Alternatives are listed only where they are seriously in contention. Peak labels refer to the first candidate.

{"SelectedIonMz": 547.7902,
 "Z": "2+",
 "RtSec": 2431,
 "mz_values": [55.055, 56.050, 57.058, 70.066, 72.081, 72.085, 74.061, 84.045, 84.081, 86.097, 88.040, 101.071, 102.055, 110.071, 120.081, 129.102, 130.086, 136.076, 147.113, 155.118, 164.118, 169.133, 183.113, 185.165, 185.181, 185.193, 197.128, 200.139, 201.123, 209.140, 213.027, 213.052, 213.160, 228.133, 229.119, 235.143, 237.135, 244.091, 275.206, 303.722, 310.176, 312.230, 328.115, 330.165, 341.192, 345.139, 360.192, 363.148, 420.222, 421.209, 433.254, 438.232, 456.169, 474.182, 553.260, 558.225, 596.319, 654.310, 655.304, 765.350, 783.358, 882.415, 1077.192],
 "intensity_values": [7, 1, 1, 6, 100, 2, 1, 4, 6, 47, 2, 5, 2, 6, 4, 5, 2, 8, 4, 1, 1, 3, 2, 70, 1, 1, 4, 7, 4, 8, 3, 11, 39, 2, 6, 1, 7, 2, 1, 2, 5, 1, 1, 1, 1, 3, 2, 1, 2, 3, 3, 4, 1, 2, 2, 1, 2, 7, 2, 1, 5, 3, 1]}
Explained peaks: y(1) at 147.113; y(2) at 310.176; y(3) at 438.232; y(4) at 553.260; y(5) at 654.310; y(6) at 783.358; y(7) at 882.415; b(2) at 213.160; b(3) at 312.230; y(1)-H2O at 129.102; y(1)-NH3 at 130.086; y(3)-H2O at 420.222; y(3)-NH3 at 421.209; y(6)-H2O at 765.350; a(2) at 185.165; VE-CO internal at 201.123; VE internal at 229.119; DQ internal at 244.091; VET internal at 330.165; TDQ internal at 345.139; ETDQ internal at 474.182; immonium V at 72.081; immonium T at 74.061; immonium E-H2O at 84.045; immonium K-NH3 at 84.081; immonium L/I at 86.097; immonium D at 88.040; immonium Q at 101.071; immonium E at 102.055; immonium Y at 136.076
Ranked matches:
  VLVETDQYK - secure
Molecular formula: C49H79N11O17
Share of listed intensity explained: 78%
Backbone bonds with an ion: 7 of 8
Source protein: UPF0342 protein FTRO_0021070 (FTRO_0021070, A0A3F3H8Y4)
Order not shown by the fragments: V1-L2

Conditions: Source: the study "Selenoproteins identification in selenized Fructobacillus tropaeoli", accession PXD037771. The origin of the sample is Fructobacillus tropaeoli. The sample was digested using trypsin. The spectra come from Q Exactive HF, and fragmentation was by HCD.